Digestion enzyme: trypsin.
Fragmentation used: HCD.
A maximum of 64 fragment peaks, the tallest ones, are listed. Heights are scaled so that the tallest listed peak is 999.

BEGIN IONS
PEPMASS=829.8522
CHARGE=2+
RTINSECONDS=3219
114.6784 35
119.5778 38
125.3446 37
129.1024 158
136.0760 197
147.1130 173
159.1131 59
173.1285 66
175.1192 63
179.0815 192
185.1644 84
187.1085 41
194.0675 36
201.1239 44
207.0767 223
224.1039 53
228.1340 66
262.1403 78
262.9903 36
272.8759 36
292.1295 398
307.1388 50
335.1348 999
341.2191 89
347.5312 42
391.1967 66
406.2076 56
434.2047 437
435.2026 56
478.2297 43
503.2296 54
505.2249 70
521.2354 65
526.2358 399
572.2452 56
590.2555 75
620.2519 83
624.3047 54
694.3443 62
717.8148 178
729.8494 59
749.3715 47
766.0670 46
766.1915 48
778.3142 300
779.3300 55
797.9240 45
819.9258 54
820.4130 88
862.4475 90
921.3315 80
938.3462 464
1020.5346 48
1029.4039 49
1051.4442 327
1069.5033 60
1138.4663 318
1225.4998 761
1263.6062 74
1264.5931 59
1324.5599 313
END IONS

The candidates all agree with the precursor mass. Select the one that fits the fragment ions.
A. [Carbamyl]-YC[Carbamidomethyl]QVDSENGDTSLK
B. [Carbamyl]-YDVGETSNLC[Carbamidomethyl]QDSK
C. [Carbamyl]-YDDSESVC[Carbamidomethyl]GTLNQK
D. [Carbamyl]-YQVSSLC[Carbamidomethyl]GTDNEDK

D, namely [Carbamyl]-YQVSSLC[Carbamidomethyl]GTDNEDK.

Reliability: almost certain
Explained peaks: {"129.1024": "y1-H2O", "136.0760": "imm(Y)", "147.1130": "y1", "159.1131": "int(VS-CO)", "173.1285": "int(SL-CO)", "179.0815": "a1", "187.1085": "int(VS)", "201.1239": "int(SL)", "207.0767": "b1", "228.1340": "int(QV)", "262.1403": "y2", "307.1388": "a2", "335.1348": "b2", "406.2076": "a3", "434.2047": "b3", "503.2296": "b4-H2O", "505.2249": "y4", "521.2354": "b4", "590.2555": "b5-H2O", "620.2519": "y5", "717.8148": "y13-H2O²⁺", "778.3142": "y7", "921.3315": "y8-NH3", "938.3462": "y8", "1051.4442": "y9", "1138.4663": "y10", "1225.4998": "y11", "1324.5599": "y12"}